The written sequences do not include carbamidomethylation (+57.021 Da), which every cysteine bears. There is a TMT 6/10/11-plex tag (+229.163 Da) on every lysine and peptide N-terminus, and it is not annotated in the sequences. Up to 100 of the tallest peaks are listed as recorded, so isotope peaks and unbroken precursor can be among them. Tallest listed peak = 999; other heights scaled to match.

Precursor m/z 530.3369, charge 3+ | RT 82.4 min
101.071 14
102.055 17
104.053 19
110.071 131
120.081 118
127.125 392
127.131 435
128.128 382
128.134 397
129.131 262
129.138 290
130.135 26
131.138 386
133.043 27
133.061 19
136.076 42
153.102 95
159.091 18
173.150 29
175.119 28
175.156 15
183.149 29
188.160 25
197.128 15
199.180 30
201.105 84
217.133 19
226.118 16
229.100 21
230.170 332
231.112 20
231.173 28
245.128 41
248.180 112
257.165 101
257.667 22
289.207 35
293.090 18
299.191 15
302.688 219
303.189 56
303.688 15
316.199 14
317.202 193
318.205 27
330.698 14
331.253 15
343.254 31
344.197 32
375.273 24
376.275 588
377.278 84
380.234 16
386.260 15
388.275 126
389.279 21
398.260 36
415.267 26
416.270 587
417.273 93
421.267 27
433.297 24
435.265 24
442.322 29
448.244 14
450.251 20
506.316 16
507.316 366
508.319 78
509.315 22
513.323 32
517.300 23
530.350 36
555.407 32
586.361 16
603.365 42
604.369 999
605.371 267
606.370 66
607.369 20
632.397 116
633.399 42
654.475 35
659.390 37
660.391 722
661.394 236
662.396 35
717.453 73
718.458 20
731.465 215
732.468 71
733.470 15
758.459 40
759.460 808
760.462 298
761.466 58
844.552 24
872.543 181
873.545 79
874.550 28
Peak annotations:
* 604.369 = y3+
* 759.460 = b5+
* 660.391 = b4+
* 376.275 = y1+
* 416.270 = b2+
* 127.131 = tag reporter
* 128.134 = tag reporter
* 127.125 = tag reporter
* 131.138 = tag reporter
* 128.128 = tag reporter
* 507.316 = y2+
* 230.170 = whole tag
* 760.462 = b5+ isotope
* 129.138 = tag reporter
* 605.371 = y3+ isotope
* 129.131 = tag reporter
* 661.394 = b4+ isotope
* 302.688 = y3++
* 731.465 = a5+
* 317.202 = b1+
* 872.543 = b6+
* 388.275 = a2+
* 120.081 = immonium F
* 632.397 = a4+
* 417.273 = b2+ isotope
* 377.278 = y1+ isotope
* 201.105 = int PM-CO
* 873.545 = b6+ isotope
* 508.319 = y2+ isotope
* 717.453 = y4+
* 732.468 = a5+ isotope
* 606.370 = y3+ 2nd isotope
* 761.466 = b5+ 2nd isotope
* 303.189 = y3++ isotope
* 633.399 = a4+ isotope
* 245.128 = int PF
* 398.260 = b2-H2O+
* 662.396 = b4+ 2nd isotope
* 289.207 = a1+
* 344.197 = int VPF
* 513.323 = b3+
* 874.550 = b6+ 2nd isotope
* 231.173 = whole tag isotope
* 318.205 = b1+ isotope
* 130.135 = tag reporter
* 844.552 = a6+
* 389.279 = a2+ isotope
* 229.100 = int PM
* 718.458 = y4+ isotope
* 607.369 = y3+ 3rd isotope
* 217.133 = int PF-CO
* 104.053 = immonium M
* 586.361 = y3-H2O+
* 733.470 = a5+ 2nd isotope
* 303.688 = y3++ 2nd isotope
* 197.128 = int VP
Best hit: SVPFVIIPMK (0.99)
Modified residues: only the fixed ones
Formula: C71[13C]8H131N13[15N]2O16S
Monoisotopic mass: 1587.9828 Da
Error: +3.8 ppm
Matched intensity: 88%
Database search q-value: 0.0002
Measured neutral mass: 1587.989 Da
Order not fixed by the main ion series: none

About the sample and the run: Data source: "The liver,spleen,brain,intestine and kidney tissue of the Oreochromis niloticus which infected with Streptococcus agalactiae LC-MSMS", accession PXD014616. Sample: Oreochromis niloticus niloticus. Sample details: fraction: 10. Peptides were generated by digestion with trypsin. Fragment spectra were generated by HCD and measured on Q Exactive.